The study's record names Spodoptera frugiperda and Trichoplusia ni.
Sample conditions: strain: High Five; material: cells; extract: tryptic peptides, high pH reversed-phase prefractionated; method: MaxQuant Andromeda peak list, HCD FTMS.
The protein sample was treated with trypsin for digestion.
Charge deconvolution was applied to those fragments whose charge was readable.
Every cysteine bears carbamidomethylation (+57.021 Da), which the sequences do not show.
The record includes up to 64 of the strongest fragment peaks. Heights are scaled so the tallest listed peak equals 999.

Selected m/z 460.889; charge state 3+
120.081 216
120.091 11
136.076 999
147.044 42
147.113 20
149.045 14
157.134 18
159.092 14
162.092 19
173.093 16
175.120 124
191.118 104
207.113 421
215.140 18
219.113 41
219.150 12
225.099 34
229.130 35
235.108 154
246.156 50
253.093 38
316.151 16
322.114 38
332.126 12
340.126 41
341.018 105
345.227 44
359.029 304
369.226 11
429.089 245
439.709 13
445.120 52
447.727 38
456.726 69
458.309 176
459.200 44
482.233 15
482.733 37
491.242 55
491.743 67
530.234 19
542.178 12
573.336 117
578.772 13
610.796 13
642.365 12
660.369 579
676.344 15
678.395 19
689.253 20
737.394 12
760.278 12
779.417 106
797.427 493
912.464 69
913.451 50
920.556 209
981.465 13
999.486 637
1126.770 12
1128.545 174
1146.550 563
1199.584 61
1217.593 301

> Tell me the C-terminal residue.
Residue: arginine (R).

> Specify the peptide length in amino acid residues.
Residue count: 12.

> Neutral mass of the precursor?
M = (m/z − 1.00728) × 3 = 1379.645 Da.

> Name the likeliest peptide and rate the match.
YAFSDHSDLVAR
Reliability: 99%
Other possibilities: none

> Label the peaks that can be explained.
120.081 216 imm. F
120.091 11 ?
136.076 999 imm. Y
147.044 42 ?
147.113 20 ?
149.045 14 ?
157.134 18 ?
159.092 14 ?
162.092 19 ?
173.093 16 ?
175.120 124 y_1
191.118 104 internal AF-CO
207.113 421 a_2
215.140 18 ?
219.113 41 internal AF
219.150 12 ?
225.099 34 internal HS
229.130 35 y_2-NH3
235.108 154 b_2
246.156 50 y_2
253.093 38 internal DH
316.151 16 internal SDL
322.114 38 internal SDH-H2O
332.126 12 ?
340.126 41 internal SDH
341.018 105 ?
345.227 44 y_3
359.029 304 ?
369.226 11 ?
429.089 245 ?
439.709 13 ?
445.120 52 ?
447.727 38 y_8-H2O 2+
456.726 69 y_8 2+
458.309 176 y_4
459.200 44 ?
482.233 15 ?
482.733 37 ?
491.242 55 y_9-H2O 2+
491.743 67 y_9-H2O 2+ 13C
530.234 19 ?
542.178 12 ?
573.336 117 y_5
578.772 13 ?
610.796 13 ?
642.365 12 ?
660.369 579 y_6
676.344 15 ?
678.395 19 ?
689.253 20 ?
737.394 12 ?
760.278 12 ?
779.417 106 y_7-H2O
797.427 493 y_7
912.464 69 ?
913.451 50 ?
920.556 209 ?
981.465 13 ?
999.486 637 y_9
1126.770 12 ?
1128.545 174 y_10-H2O
1146.550 563 y_10
1199.584 61 y_11-H2O
1217.593 301 y_11

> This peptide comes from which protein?
Protein TAPT1 homolog (LOC118276307, A0A9R0DEU6, Spodoptera frugiperda), residues 375 to 386; it is shared, with other genes numbering 2.

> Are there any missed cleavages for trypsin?
Count: 0.